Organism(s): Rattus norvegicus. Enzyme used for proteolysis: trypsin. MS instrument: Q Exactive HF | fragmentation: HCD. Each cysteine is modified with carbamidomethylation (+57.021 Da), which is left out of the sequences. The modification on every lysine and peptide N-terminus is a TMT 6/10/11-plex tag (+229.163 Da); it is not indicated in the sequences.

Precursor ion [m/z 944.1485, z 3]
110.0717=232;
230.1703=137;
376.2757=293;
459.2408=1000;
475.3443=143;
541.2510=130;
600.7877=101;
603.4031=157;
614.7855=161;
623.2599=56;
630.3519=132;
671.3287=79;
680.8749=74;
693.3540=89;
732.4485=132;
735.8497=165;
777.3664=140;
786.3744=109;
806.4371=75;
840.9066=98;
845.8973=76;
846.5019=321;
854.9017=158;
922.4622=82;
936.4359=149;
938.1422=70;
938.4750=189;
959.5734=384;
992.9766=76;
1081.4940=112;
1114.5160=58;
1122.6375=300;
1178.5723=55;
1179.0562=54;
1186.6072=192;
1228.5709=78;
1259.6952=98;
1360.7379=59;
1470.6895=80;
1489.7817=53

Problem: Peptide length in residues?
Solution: Number of residues: 19.

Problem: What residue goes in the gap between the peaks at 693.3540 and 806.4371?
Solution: The gap amounts to 113.0831; the matching residue is leucine or isoleucine (L/I) at residue mass 113.0841.

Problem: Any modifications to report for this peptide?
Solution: No reportable modification.

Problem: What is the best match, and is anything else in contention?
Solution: NDPHLCDFIETHYLNEQVK
How sure: confident, 99%

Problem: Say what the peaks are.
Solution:
mz,ion
459.24,b2
959.57,y6
1122.64,y7
376.28,y1
110.07,imm(H)
1186.61,y17^2+
938.48,precursor-NH3^3+
735.85,b10^2+
614.79,b8^2+
854.90,b12^2+
603.40,y3
936.44,b13^2+
475.34,y2
777.37,b11-H2O^2+
230.17,tag ion
732.45,y4
630.35,y8^2+
541.25,b7^2+
1081.49,b7
786.37,b11^2+
1259.70,y8
693.35,b4
1470.69,b10
671.33,b9^2+
1228.57,b8
845.90,b12-H2O^2+
992.98,b14^2+
806.44,b5
680.87,y9^2+
938.14,precursor-H2O^3+
1360.74,y9
1114.52,b16^2+
623.26,int PHLCD
1489.78,y10

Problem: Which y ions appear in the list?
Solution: y1, y2, y3, y4, y6, y7, y8, y9, y10 and y17.